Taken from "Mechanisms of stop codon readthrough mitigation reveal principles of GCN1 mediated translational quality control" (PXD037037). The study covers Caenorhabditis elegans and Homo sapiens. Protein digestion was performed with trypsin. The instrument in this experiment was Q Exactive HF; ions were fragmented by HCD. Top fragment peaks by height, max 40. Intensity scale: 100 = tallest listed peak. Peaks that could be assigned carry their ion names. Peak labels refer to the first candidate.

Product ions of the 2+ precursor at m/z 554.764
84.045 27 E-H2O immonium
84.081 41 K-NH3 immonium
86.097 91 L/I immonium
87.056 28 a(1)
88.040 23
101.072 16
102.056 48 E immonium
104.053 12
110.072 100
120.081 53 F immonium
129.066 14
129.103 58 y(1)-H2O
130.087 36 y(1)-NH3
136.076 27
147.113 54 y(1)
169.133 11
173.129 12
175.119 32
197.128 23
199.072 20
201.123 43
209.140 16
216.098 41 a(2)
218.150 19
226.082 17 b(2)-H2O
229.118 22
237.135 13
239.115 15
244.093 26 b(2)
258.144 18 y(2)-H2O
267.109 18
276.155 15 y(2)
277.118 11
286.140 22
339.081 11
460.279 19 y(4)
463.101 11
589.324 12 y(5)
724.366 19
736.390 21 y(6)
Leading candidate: NEEFEALEK
How sure: 0.99
Other contenders: n/a
Molecular formula: C48H73N11O19; Share of listed intensity explained: 54%; Cleavages seen: 6 of 8; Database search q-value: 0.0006; Observed mass: 1107.513 Da; Residues the ladder does not order: N1-E2, A6-L7